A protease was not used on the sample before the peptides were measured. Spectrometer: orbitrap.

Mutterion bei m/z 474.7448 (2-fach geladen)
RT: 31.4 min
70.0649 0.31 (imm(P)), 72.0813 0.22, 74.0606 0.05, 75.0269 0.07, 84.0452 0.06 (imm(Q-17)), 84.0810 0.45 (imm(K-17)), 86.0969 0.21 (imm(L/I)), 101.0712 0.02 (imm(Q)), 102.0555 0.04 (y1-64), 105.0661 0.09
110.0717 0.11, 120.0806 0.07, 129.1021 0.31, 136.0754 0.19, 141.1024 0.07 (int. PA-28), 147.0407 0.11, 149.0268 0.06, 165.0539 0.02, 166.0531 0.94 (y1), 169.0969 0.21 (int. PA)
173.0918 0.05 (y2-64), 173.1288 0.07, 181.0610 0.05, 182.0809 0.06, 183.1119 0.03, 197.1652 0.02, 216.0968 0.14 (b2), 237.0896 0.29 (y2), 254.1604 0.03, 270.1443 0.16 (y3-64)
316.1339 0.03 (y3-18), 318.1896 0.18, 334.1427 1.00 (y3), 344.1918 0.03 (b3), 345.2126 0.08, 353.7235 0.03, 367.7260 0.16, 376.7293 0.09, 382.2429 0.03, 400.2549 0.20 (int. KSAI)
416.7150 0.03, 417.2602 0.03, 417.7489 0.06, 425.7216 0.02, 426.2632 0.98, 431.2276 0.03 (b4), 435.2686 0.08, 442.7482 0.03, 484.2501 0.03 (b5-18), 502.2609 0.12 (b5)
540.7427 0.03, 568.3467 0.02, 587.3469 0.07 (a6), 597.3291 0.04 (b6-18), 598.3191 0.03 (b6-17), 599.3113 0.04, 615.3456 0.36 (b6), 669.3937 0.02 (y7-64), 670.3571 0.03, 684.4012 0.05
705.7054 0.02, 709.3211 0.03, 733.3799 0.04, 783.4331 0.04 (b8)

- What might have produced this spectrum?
  #1 SQKSAIPAM(+15.99) [0.99]

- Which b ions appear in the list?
  b2, b3, b4, b5, b6 and b8.